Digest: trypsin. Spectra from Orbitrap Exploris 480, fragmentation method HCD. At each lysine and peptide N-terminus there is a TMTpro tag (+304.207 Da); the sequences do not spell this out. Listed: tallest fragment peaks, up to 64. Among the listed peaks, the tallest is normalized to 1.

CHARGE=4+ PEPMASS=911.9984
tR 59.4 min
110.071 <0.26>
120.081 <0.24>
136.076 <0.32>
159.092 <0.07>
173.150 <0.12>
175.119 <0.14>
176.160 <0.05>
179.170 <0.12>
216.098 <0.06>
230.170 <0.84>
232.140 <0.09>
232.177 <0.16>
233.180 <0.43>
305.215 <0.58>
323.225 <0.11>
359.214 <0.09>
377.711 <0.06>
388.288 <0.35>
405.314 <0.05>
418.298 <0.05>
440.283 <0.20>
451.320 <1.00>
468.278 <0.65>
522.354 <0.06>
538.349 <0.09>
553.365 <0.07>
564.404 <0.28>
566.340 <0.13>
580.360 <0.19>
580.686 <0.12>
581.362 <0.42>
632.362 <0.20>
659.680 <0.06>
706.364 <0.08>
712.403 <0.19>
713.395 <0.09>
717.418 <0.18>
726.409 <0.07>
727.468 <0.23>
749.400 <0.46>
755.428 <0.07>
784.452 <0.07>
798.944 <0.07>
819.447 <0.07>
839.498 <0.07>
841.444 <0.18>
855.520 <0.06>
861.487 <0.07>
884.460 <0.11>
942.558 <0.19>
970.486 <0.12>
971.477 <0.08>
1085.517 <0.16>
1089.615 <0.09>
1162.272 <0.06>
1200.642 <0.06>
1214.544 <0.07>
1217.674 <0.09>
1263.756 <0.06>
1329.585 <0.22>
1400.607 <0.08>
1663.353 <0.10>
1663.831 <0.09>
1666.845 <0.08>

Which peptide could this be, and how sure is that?
YLMEEDEDAYKKQFSQYIK (prob. 0.99)

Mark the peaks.
y(1) 451.320 | y(2) 564.404 | y(3) 727.468 | y(4) 855.520 | y(5) 942.558 | y(7) 1217.674 | b(1) 468.278 | b(2) 581.362 | b(3) 712.403 | b(4) 841.444 | b(5) 970.486 | b(6) 1085.517 | b(8) 1329.585 | a(1) 440.283 | a(2) 553.365 | SQ internal 216.098 | Imm-F 120.081 | Imm-Y 136.076 | intact tag 305.215

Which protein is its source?
Large ribosomal subunit protein uL18 (RPL5, P46777), residues 210 to 228.

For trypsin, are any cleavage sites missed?
n = 2; after K11 and K12.

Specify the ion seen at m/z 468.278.
The peak at m/z 468.278 comes from b(1), that is, the first residue (Y), charge 1+.